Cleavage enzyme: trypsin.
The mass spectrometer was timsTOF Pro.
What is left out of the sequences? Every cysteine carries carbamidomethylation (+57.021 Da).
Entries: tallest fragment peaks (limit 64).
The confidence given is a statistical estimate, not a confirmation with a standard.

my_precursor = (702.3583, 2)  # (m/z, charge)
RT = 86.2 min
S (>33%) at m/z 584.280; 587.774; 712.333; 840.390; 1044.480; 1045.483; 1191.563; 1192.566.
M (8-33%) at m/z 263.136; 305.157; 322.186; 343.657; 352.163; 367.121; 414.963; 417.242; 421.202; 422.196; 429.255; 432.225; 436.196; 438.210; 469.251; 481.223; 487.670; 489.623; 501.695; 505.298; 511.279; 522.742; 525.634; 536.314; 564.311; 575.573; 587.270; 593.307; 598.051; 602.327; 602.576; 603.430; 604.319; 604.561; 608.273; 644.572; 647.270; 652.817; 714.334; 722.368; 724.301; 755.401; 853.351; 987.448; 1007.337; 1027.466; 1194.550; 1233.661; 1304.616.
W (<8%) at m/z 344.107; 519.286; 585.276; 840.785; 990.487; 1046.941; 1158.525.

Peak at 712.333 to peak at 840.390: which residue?
The separation is 128.057, consistent with glutamine (Q) at residue mass 128.059.

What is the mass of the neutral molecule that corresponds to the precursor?
Multiplying (m/z − 1.00728) by 2 gives a neutral mass of 1402.702 Da.

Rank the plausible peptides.
VLFGFQQDFFR (prob. 0.99)

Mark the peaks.
305.157 (y(2)-NH3+); 322.186 (y(2)+); 352.163 (internal FGF); 417.242 (b(4)+); 469.251 (y(3)+); 522.742 (y(8)++); 536.314 (a(5)+); 564.311 (b(5)+); 584.280 (y(4)+); 587.270 (y(9)-H2O++); 652.817 (y(10)++); 712.333 (y(5)+); 840.390 (y(6)+); 987.448 (y(7)+); 1044.480 (y(8)+); 1304.616 (y(10)+)

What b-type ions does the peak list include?
b4 and b5.

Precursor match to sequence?
Referenced to the computed m/z of 702.3590, the error is -0.9 ppm.